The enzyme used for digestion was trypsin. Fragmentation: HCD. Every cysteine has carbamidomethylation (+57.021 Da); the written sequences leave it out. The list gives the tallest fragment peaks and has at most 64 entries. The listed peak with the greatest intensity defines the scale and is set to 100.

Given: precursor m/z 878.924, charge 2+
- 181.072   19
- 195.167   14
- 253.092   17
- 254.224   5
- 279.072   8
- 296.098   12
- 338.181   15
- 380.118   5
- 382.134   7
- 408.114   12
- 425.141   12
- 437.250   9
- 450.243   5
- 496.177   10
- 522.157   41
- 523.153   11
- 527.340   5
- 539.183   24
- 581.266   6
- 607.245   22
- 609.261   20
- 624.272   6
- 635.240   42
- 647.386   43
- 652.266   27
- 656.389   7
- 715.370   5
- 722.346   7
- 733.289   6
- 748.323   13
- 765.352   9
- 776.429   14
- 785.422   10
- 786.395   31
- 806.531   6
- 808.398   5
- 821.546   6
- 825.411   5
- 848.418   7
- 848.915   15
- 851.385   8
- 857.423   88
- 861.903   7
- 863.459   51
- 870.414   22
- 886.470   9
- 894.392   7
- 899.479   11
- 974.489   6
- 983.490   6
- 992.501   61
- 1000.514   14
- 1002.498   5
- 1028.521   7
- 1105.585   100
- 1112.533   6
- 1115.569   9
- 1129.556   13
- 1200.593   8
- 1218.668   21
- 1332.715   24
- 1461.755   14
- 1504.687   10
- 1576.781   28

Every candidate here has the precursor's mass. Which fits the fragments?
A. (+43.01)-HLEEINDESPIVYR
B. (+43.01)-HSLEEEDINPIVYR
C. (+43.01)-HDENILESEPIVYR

Answer: C

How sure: 0.99
Annotated peaks:
181.072	b(1)
296.098	b(2)
338.181	y(2)
425.141	b(3)
437.250	y(3)
522.157	b(4)-17
539.183	b(4)
624.272	a(5)
635.240	b(5)-17
647.386	y(5)
652.266	b(5)
748.323	b(6)-17
765.352	b(6)
776.429	y(6)
863.459	y(7)
870.414	precursor-17^2
894.392	b(7)
974.489	y(8)-18
992.501	y(8)
1105.585	y(9)
1218.668	y(10)
1332.715	y(11)
1461.755	y(12)
1576.781	y(13)